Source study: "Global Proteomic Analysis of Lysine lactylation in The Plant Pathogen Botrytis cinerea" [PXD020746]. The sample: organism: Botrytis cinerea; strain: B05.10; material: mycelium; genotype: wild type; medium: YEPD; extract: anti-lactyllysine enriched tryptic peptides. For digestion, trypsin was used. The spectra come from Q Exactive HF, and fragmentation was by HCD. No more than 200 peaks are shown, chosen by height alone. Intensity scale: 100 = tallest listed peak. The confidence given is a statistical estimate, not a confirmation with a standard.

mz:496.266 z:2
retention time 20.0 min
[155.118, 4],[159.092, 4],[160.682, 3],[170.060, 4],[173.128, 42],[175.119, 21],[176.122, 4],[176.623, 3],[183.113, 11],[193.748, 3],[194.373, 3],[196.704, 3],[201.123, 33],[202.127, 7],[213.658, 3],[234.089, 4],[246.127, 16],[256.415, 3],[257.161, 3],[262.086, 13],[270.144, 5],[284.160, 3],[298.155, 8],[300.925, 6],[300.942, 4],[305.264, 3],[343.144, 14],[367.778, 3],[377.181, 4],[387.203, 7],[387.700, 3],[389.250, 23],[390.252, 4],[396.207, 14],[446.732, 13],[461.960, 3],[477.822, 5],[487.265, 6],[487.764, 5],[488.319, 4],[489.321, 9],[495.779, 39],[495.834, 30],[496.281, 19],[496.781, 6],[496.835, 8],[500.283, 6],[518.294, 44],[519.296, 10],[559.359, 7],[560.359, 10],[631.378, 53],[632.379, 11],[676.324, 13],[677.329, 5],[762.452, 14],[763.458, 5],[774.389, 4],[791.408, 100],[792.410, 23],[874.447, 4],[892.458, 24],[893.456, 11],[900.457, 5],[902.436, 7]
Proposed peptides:
#1 VTC(+57.02)IEK(+86.04)R 0.90
Molecular formula: C41H74N12O14S | Monoisotopic mass: 990.5168 Da | Intensity explained: 65% | Bonds covered: 6 of 6 | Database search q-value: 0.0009 | Neutral mass: 990.517 Da
What each peak is:
175.119  y1+
389.250  y2+
518.294  y3+
631.378  y4+
791.408  y5+
396.207  y5++
892.458  y6+
446.732  y6++
201.123  b2+
500.283  y3-H2O+
774.389  y5-NH3+
387.203  y5-H2O++
874.447  y6-H2O+
183.113  b2-H2O+
343.144  b3-H2O+
173.128  a2+
487.265  precursor-H2O++
234.089  internal TC(+57.02)-CO
262.086  internal TC(+57.02)
176.122  y1+ M+1
202.127  b2+ M+1
387.700  y5-H2O++ M+1
390.252  y2+ M+1
487.764  precursor-H2O++ M+1
519.296  y3+ M+1
632.379  y4+ M+1
792.410  y5+ M+1
893.456  y6+ M+1